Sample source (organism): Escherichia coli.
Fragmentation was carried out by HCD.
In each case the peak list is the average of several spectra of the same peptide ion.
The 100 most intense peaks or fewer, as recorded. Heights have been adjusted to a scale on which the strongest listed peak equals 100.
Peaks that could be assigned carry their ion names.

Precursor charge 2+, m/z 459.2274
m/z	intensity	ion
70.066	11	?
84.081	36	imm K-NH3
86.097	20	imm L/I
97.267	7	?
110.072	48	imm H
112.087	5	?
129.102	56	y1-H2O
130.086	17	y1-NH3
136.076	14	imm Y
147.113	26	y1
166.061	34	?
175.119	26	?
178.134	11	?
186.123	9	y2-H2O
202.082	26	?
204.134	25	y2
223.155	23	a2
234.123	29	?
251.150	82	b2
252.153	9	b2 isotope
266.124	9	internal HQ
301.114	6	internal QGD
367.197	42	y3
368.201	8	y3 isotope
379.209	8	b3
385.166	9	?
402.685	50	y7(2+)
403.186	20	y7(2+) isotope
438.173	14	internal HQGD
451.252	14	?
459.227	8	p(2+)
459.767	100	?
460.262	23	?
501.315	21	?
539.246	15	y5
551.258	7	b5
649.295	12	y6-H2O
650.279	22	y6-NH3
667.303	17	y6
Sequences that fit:
- LHQGDYGK: very high
PTMs: none | Molecular formula: C40H60N12O13 | Calculated monoisotopic mass: 916.4403 Da | Explained intensity: 66% | Backbone bonds with an ion: 6 of 7 | Protein match: 1-(5-phosphoribosyl)-5-[(5-phosphoribosylamino)methylideneamino] imidazole-4-carboxamide isomerase (hisA, P10371) | Taxon: Escherichia coli | Order not shown by the fragments: G4-D5